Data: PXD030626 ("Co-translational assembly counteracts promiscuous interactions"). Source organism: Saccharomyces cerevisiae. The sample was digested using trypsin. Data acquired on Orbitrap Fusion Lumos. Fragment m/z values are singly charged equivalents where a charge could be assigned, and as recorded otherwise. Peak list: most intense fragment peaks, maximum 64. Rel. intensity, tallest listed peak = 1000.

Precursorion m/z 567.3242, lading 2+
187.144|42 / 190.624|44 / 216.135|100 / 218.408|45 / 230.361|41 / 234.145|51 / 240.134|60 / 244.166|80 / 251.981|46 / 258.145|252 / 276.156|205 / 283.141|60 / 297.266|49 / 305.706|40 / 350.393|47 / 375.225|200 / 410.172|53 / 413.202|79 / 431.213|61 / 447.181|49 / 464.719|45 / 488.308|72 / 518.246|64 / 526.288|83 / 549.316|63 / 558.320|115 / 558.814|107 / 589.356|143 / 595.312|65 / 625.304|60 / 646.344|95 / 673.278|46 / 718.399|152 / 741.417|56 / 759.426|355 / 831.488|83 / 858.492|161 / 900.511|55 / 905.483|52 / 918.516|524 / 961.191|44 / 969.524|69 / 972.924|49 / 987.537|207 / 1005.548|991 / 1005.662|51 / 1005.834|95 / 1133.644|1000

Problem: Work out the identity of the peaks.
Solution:
  216.135 b2
  258.145 y2-H2O
  276.156 y2
  375.225 y3
  431.213 int SLET
  488.308 y4
  558.320 prec-H2O(2+)
  558.814 prec-NH3(2+)
  589.356 y5
  646.344 b6
  718.399 y6
  741.417 b7-H2O
  759.426 b7
  831.488 y7
  858.492 b8
  900.511 y8-H2O
  918.516 y8
  969.524 b9-H2O
  987.537 b9
  1005.548 y9
  1133.644 prec

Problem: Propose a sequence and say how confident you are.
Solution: KSSLETIVEK - 0.99